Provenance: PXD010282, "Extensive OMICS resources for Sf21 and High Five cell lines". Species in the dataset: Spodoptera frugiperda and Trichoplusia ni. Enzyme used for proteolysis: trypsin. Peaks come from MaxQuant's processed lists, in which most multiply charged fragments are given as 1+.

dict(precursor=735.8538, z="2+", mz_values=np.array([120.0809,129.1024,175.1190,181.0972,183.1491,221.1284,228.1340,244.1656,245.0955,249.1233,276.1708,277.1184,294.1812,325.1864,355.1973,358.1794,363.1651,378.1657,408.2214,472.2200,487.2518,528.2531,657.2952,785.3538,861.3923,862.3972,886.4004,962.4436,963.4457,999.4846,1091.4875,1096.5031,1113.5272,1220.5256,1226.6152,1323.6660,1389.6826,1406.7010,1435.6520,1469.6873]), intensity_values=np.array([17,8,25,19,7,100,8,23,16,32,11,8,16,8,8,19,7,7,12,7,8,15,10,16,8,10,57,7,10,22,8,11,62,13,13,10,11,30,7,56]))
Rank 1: M(ox)PINITQESHER
Match confidence: confident, 99%
Calculated mass: 1469.6933 Da
Precursor neutral mass: 1469.693 Da
Stretches of unproven order: S9-E11
Fragment annotation: [(175.1190, "y1"), (181.0972, "b2-CH4SO"), (245.0955, "b2"), (294.1812, "b3-CH4SO"), (325.1864, "int(PIN)"), (358.1794, "b3"), (408.2214, "b4-CH4SO"), (472.2200, "b4"), (528.2531, "y4"), (657.2952, "y5"), (785.3538, "y6"), (886.4004, "y7"), (999.4846, "y8"), (1096.5031, "y9-NH3"), (1113.5272, "y9"), (1226.6152, "y10"), (1323.6660, "y11")]